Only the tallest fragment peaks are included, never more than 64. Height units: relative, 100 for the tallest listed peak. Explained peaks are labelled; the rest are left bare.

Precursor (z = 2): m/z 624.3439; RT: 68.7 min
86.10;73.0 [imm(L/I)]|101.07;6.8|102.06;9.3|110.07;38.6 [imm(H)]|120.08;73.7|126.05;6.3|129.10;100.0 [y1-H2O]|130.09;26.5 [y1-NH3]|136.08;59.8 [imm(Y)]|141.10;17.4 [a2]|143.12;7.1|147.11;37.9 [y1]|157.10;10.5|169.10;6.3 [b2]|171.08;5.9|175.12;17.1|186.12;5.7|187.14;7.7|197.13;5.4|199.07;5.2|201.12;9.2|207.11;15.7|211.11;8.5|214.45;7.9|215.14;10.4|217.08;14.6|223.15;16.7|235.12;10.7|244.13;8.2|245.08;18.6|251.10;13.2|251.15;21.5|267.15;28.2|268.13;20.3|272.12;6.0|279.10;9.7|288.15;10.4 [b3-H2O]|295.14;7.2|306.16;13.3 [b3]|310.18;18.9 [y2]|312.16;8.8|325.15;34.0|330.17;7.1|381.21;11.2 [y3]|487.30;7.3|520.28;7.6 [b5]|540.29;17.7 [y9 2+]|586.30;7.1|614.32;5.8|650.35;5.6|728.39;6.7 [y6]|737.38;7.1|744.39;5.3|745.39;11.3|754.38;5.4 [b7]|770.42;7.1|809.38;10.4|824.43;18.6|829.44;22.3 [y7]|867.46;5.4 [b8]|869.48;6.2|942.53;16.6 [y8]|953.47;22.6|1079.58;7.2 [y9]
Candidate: APHLTAYLAYK
Certainty: secure
Close rivals: none close
PTMs: none | Matched intensity: 48% | Bonds covered: 8 of 10 | Neutral mass: 1246.673 Da

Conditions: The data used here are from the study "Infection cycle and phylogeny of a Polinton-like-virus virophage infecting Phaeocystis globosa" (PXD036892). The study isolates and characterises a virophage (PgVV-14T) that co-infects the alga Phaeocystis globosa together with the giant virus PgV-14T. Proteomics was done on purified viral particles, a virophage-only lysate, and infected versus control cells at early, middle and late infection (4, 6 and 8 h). The sample: method: Q Exactive HF. Digestion: trypsin. Spectra were acquired by HCD fragmentation.